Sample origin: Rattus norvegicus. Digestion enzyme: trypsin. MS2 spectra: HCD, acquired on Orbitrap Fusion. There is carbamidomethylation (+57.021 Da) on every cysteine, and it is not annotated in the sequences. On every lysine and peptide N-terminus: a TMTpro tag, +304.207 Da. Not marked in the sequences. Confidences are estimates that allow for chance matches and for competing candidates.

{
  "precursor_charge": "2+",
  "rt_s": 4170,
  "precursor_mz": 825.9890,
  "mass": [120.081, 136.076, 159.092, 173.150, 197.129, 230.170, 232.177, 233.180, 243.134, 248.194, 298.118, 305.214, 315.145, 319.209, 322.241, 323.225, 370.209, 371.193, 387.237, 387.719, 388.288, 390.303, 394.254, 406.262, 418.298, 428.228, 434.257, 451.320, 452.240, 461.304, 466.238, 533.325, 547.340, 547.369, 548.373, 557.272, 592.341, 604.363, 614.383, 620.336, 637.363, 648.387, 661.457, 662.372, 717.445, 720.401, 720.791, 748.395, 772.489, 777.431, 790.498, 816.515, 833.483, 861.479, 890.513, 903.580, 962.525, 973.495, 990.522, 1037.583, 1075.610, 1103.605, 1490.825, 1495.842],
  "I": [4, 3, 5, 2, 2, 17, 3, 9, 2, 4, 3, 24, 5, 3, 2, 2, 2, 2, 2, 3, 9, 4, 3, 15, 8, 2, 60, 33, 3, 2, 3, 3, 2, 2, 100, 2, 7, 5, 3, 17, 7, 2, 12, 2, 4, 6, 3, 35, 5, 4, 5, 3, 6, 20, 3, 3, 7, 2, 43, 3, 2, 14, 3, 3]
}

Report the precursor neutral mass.
Using (m/z − 1.00728) × 2, the mass is 1649.963 Da.

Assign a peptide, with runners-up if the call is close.
* EWQLELPK (0.99)

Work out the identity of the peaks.
159.092	imm(W)
243.134	int LE
305.214	whole tag
315.145	int WQ
371.193	int QLE
387.237	y_4-NH3 2+
406.262	a_1
428.228	int WQL
434.257	b_1
451.320	y_1
548.373	y_2
557.272	int WQLE
592.341	a_2
620.336	b_2
661.457	y_3
720.401	a_3
748.395	b_3
772.489	y_4-H2O
790.498	y_4
833.483	a_4
861.479	b_4
903.580	y_5
962.525	a_5
973.495	b_5-NH3
990.522	b_5
1075.610	a_6
1103.605	b_6